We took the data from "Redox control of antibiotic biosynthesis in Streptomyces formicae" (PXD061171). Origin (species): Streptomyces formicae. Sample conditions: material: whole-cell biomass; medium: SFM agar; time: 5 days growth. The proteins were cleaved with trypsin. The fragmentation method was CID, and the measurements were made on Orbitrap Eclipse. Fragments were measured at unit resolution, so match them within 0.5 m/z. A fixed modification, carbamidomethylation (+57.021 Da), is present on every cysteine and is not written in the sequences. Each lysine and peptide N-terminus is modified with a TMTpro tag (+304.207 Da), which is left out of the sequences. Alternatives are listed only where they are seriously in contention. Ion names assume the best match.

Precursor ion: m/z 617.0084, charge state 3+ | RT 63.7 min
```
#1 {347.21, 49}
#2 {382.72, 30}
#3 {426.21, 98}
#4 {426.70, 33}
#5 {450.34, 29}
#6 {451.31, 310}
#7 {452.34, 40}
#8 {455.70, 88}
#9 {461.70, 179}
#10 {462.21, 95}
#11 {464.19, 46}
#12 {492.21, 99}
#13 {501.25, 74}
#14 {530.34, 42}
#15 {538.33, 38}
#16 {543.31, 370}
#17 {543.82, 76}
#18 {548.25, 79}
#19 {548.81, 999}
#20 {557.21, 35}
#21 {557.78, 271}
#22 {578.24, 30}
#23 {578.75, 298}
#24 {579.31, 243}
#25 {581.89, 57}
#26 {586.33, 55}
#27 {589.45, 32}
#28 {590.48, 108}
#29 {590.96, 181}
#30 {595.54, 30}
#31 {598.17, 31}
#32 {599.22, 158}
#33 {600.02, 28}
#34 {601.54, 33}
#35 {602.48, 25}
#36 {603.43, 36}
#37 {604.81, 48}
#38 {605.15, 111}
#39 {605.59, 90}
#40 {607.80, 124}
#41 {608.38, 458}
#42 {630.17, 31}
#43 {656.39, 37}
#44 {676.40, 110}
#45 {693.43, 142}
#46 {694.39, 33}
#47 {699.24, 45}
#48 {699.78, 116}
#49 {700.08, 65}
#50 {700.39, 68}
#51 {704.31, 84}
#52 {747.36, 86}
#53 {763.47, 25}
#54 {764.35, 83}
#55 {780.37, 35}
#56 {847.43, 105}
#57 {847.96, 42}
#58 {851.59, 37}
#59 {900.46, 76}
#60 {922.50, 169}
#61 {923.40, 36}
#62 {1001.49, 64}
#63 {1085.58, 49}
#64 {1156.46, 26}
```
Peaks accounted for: y8²⁺ 608.38 | b8²⁺ 543.31 | y1 451.31 | b9²⁺ 578.75 | y2 579.31 | b7²⁺ 461.70 | b7 922.50 | y3 693.43 | y3-NH3 676.40 | b6²⁺ 426.21 | y4-NH3 747.36 | y4 764.35 | a3 548.25 | b8 1085.58 | y1 iso1 452.34 | b6 851.59 | b7 iso1 923.40 | b5 780.37 | y3 iso1 694.39 | b9 1156.46
Sequences that fit:
* EAAGFAAYANQK	0.99
Modified residues: only the fixed ones
Error: +0.4 ppm
Bonds covered: 8 of 11
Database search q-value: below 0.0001
Residues whose order the peaks leave open: E1-G4